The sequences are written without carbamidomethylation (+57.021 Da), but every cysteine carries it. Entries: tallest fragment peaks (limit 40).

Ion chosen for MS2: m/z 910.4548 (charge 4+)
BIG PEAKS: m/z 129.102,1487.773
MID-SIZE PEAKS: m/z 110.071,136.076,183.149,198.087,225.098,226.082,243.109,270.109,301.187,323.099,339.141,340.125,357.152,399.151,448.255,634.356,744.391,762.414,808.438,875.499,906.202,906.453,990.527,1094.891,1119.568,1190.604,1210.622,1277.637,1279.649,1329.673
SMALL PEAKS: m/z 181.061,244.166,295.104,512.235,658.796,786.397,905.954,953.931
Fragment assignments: y2 +PK 244.166; y3 +G 301.187; y4 +F 448.255; y6 +SV 634.356; y7 +Q 762.414; y8 +L 875.499; y9 +D 990.527; y10 +E 1119.568; y11 +A 1190.604; y12 +S 1277.637; y14 +PL 1487.773; y14^2 744.391; y15^2 +K 808.438; y22^2 1210.622; y24^2 +TH 1329.673; y30^3 1094.891; b2 +QN 243.109; b3 +N 357.152; y1-H2O 129.102; b2-H2O 225.098; b2-NH3 226.082; b3-H2O 339.141; b3-NH3 340.125; b12-H2O^2 658.796; b17-H2O^2 953.931; precursor-H2O^4 905.954; precursor-NH3^4 906.202; int. PGD 270.109; int. PGDE 399.151; int. PGDEI 512.235; Imm-H 110.071; Imm-Y 136.076; precursor-NH3^4+i 906.453
Assignment: QNNPGDEIITHDLYQEGVKPLSAEDLQSVFGPK
Match confidence: 99%
Runners-up: nothing close
Elemental formula: C160H248N42O55; Theoretical neutral mass: 3637.7900 Da; Precursor mass error: +0.0 ppm; Bonds covered: 16 of 32; From protein: FMN dependent NADH:quinone oxidoreductase (azoR, A0A857DIN3); Position in protein: 32-64; Order taken from the database: Q1-N2, P4-I9, T10-H11, D12-V18, P20-L21, S28-V29, P32-K33

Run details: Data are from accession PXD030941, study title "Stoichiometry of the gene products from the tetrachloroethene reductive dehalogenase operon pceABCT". Organism(s): Dehalobacter restrictus. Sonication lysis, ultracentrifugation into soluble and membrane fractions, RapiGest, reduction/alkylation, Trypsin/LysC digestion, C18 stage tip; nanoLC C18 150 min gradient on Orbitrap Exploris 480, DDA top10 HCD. Proteolysis was carried out with trypsin. For these measurements the instrument was Orbitrap Exploris 480 and fragmentation was done by HCD.